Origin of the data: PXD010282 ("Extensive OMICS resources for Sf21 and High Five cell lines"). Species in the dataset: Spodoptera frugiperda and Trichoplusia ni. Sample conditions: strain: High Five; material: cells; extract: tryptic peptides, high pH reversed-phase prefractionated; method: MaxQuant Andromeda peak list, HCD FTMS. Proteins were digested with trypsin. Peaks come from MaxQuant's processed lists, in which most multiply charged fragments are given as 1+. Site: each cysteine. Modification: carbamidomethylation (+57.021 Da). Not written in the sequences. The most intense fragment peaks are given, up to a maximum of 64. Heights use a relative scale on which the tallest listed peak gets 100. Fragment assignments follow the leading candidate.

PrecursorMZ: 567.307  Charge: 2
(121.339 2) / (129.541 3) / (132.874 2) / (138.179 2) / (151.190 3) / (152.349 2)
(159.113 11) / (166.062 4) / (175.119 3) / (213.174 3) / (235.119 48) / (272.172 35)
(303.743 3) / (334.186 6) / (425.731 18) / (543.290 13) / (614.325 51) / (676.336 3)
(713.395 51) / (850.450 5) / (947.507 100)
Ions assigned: 175.119 is y1 +R; 272.172 is y2 +P; 543.290 is y5 +AAE; 614.325 is y6 +A; 713.395 is y7 +V; 850.450 is y8 +H; 425.731 is y8^2; 947.507 is y9 +P; 159.113 is a2; 235.119 is PH internal; 334.186 is VPH internal
Call: SVPHVAAAEPR [confident]
Calculated monoisotopic mass: 1132.5989 Da
Intensity explained: 93%
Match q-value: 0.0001
Protein: Vacuolar protein sorting-associated protein 13 (LOC113507727, A0A7E5X254)
Location: 2066-2076
Measured neutral mass: 1132.599 Da
Residues the ladder does not order: S1-V2, A7-E9